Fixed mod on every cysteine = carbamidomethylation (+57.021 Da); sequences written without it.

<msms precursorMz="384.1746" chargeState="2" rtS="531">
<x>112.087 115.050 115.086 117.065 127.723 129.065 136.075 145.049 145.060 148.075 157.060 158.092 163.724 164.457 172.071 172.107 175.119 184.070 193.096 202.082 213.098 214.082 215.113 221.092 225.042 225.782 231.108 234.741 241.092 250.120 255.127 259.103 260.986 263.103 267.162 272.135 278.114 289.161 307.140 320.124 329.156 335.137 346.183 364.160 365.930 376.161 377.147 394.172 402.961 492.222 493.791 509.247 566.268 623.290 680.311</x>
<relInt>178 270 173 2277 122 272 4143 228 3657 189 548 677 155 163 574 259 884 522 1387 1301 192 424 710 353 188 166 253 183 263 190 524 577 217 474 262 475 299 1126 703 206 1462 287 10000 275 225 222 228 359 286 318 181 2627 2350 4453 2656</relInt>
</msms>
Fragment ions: 112.087 Imm-R-NH3, 115.050 internal GG, 117.065 a2, 136.075 Imm-Y, 145.060 b2, 158.092 y1-NH3, 172.071 internal GGG, 175.119 y1, 184.070 b3-H2O, 193.096 internal GY-CO, 202.082 b3, 215.113 y2-NH3, 221.092 internal GY, 231.108 a4, 241.092 b4-H2O, 255.127 y5²⁺, 259.103 b4, 272.135 y3-NH3, 278.114 internal GGY, 289.161 y3, 329.156 y4-NH3, 335.137 internal GGGY, 346.183 y4, 492.222 y5-NH3, 509.247 y5, 566.268 y6, 623.290 y7, 680.311 y8
Sequence: SGGGYGGGR
Confidence: 0.99
PTMs: none; Chemical formula: C30H46N12O12; Monoisotopic mass: 766.3358 Da; Precursor mass error: -1.5 ppm; Explained intensity: 86%; Backbone bonds with an ion: 7 of 8; Precursor neutral mass: 766.335 Da

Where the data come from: Species: Arabidopsis thaliana. Sample conditions: treatment: anti-FLAG immunoprecipitation. Proteins were proteolysed with trypsin. The peptide ions were fragmented by HCD; the mass spectrometer was Orbitrap Fusion Lumos.